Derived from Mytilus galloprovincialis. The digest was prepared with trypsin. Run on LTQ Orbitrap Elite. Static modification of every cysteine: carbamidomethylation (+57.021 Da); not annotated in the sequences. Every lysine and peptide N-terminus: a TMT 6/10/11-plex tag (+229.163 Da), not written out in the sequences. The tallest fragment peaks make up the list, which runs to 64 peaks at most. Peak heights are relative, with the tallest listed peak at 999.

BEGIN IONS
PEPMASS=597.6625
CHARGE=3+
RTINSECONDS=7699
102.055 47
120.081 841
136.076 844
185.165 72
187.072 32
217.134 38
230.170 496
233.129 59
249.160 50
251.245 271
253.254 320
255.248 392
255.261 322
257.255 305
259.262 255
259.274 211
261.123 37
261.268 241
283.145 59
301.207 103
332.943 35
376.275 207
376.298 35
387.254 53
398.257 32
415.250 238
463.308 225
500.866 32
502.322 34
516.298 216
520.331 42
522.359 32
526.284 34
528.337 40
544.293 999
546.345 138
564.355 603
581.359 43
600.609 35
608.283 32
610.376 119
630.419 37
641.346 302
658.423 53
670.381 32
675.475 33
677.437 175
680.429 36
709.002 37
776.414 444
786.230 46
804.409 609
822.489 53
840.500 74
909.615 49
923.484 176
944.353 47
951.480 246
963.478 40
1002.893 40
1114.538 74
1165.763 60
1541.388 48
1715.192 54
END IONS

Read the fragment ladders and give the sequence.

The precursor at m/z 597.6625, charge 3+, has a neutral mass of 1789.966 Da.

Start at 19.018 (water plus a proton) and follow the y series from the C-terminus:
y1 376.275: +357.257 = K(+229.16)
y2 463.308: +87.033 = S
y3 564.355: +101.047 = T
y4 677.437: +113.082 = L/I
y5 840.500: +163.063 = Y
Final y -> MH+: 950.47 = an open gap

The b series goes from the N-terminus, and its starting value is a proton (1.007):
b1 301.207: +300.200 = A with the terminal +229.16
b2 415.250: +114.043 = N
b3 544.293: +129.043 = E
b4 641.346: +97.053 = P
b5 804.409: +163.063 = Y
b6 951.480: +147.071 = F
b7 1114.538: +163.058 = Y

The matching peptide is ANEPYFYITSK; 1789.966 Da is its calculated mass. Caveat: nothing in these steps tells L from I.

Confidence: 99%
Fragment annotation: 544.29 b3 | 136.08 imm. Y | 120.08 imm. F | 804.41 b5 | 564.36 y3 | 230.17 cleaved tag | 776.41 a5 | 641.35 b4 | 951.48 b6 | 415.25 b2 | 463.31 y2 | 516.30 a3 | 376.28 y1 | 923.48 a6 | 677.44 y4 | 546.35 y3-H2O | 301.21 b1 | 840.50 y5 | 1114.54 b7 | 233.13 internal-PY-CO | 387.25 a2 | 822.49 y5-H2O | 102.06 imm. E | 261.12 internal-PY | 526.28 b3-H2O